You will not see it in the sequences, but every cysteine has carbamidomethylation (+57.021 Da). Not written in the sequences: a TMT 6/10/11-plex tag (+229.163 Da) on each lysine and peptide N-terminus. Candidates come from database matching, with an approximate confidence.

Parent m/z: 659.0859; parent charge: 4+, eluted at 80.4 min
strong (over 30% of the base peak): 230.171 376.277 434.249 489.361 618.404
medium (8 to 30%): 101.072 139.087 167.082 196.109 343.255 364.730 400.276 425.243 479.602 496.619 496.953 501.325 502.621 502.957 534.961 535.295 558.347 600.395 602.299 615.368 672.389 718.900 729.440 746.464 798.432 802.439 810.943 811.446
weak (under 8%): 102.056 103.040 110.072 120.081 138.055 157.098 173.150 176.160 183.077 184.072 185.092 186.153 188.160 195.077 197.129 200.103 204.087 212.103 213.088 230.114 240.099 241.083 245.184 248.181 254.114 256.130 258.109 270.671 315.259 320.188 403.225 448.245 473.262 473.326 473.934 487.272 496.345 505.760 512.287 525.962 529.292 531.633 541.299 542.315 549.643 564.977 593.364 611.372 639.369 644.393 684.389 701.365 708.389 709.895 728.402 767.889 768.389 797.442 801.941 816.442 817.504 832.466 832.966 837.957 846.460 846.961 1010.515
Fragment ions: 376.277 y1, 489.361 y2, 245.184 y2(2+), 618.404 y3, 746.464 y4, 817.504 y5, 343.255 b1, 400.276 b2, 501.325 b3, 558.347 b4, 615.368 b5, 672.389 b6, 600.395 y3-H2O, 729.440 y4-NH3, 364.730 y4-H2O(2+), 798.432 b8-H3PO4, 1010.515 b10-H3PO4, 684.389 b11-H3PO4(2+), 767.889 b12-H3PO4(2+), 315.259 a1, 473.326 a3, 644.393 a6, 256.130 PSA internal, 101.072 immonium Q, 102.056 immonium E, 230.171 whole tag, 768.389 b12-H3PO4(2+) iso1
Best match: LGTGGGGS(+79.97)PDKS(+79.97)PSAQELK [fair, 70%]; else LGTGGGGS(+79.97)PDKSPS(+79.97)AQELK [speculative, 30%]
The fragments leave the site open.
Taxon: Mus musculus; Observed mass: 2632.314 Da

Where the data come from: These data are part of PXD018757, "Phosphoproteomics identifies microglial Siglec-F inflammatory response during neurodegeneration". Origin (species): Mus musculus. The sample: method: TMT labelled, phosphopeptide enrichment, LC-MS/MS. For digestion, trypsin was used. Fragmentation was done with HCD.